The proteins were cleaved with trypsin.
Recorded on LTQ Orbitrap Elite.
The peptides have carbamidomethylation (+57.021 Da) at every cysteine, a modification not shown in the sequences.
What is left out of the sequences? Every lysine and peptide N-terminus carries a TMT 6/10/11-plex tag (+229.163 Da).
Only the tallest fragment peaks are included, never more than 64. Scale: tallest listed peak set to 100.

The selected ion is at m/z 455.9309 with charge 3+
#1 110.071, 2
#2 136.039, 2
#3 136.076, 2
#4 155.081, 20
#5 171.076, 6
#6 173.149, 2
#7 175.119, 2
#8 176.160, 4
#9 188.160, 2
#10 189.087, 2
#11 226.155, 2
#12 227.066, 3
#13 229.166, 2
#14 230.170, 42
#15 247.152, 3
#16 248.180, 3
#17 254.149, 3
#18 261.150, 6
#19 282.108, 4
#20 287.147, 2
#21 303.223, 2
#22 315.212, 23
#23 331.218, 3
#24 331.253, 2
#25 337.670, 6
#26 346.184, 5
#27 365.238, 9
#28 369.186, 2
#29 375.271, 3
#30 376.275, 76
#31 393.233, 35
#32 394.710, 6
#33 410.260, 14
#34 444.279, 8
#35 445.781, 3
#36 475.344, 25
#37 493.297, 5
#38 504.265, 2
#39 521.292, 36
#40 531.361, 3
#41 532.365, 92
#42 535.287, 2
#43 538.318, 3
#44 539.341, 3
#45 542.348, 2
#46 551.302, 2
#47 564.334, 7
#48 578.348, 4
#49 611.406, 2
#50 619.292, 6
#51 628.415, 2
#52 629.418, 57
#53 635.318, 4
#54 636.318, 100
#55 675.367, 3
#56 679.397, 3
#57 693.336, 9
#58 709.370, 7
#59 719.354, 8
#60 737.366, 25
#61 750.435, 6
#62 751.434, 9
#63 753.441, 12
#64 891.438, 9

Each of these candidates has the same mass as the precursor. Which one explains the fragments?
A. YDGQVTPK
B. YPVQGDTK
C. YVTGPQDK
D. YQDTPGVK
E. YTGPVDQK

Choose D, YQDTPGVK. Compare the matched b and y ions: 3 for A, 2 for B, 2 for C, 10 for D and 3 for E.

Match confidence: 99%
Fragment annotation: 376.275 y1 +K, 475.344 y2 +V, 532.365 y3 +G, 629.418 y4 +P, 315.212 y4 2+, 393.233 b1 +Y, 521.292 b2 +Q, 636.318 b3 +D, 737.366 b4 +T, 891.438 b6 +PG, 611.406 y4-H2O, 504.265 b2-NH3, 619.292 b3-NH3, 719.354 b4-H2O, 365.238 a1, 493.297 a2, 709.370 a4, 155.081 internal PG, 254.149 internal PGV, 136.076 immonium Y, 230.170 whole tag